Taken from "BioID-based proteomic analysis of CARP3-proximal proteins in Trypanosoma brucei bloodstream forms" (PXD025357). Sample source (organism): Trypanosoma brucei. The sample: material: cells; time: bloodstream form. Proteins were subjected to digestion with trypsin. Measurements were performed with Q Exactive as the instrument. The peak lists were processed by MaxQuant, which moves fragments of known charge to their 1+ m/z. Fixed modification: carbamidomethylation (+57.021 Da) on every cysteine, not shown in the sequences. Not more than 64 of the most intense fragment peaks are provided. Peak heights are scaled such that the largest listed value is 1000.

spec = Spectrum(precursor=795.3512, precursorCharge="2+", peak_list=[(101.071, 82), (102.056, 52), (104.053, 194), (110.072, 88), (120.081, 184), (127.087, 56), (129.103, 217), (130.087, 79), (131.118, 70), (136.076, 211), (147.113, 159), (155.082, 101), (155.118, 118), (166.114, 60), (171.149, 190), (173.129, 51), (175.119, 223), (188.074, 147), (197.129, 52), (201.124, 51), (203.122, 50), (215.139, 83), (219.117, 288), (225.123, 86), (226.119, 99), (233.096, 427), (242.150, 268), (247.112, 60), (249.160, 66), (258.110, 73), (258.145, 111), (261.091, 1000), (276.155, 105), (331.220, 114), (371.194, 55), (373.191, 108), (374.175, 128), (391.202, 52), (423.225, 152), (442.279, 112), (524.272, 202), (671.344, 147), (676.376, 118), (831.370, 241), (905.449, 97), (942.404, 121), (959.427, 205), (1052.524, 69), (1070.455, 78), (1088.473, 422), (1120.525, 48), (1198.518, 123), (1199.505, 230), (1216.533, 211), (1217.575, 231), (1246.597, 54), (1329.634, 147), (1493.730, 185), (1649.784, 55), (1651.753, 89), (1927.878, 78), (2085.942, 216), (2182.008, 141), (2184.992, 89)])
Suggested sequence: MEIQEQCFTFEK - near certain
Modified residues: only the fixed ones | Calculated monoisotopic mass: 1588.6902 Da | Bond coverage: 10 of 11 | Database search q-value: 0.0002 | Neutral mass: 1588.688 Da | Stretches of unproven order: M1-E2
Labelled peaks: 101.071 Q immonium, 102.056 E immonium, 104.053 M immonium, 120.081 F immonium, 129.103 y1-18, 130.087 y1-17, 147.113 y1, 233.096 a2, 242.150 IQ internal, 258.110 QE internal, 258.145 y2-18, 261.091 b2, 276.155 y2, 371.194 EIQ internal, 374.175 b3, 423.225 y3, 524.272 y4, 671.344 y5, 831.370 y6, 942.404 y7-17, 959.427 y7, 1070.455 y8-18, 1088.473 y8, 1198.518 y9-18, 1199.505 y9-17, 1216.533 y9